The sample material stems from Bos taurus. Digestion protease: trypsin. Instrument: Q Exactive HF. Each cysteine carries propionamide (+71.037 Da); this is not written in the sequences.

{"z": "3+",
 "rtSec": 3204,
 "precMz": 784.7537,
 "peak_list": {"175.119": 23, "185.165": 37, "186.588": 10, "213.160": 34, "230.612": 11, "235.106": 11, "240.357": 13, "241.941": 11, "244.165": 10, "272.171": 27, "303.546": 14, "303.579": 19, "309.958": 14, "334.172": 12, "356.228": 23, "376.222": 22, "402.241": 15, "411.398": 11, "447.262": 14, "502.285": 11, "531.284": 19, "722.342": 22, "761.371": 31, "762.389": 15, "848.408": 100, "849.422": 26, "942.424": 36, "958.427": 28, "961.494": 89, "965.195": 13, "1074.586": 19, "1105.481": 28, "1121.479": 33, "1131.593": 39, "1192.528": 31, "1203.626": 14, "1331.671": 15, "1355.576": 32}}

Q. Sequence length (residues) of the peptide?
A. The peptide has 21 residues.

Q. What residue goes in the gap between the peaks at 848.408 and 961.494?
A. gap=113.086; residue=leucine or isoleucine (L/I); residue mass=113.084

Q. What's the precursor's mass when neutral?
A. With 1.00728 as the proton mass, (m/z − 1.00728) × 3 = 2351.239 Da.

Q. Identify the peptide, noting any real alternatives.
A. QKVPAQQLQEAGILSTEEVQR (prob. 0.99)

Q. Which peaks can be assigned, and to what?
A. y1 at 175.119, b3 at 356.228, y3 at 402.241, b8(2+) at 447.262, b9-H2O(2+) at 502.285, y4 at 531.284, y6 at 761.371, y7 at 848.408, y8 at 961.494, y9 at 1074.586, y10 at 1131.593, b11-H2O at 1203.626, y12 at 1331.671

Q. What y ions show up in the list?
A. y1, y3, y4, y6, y7, y8, y9, y10 and y12.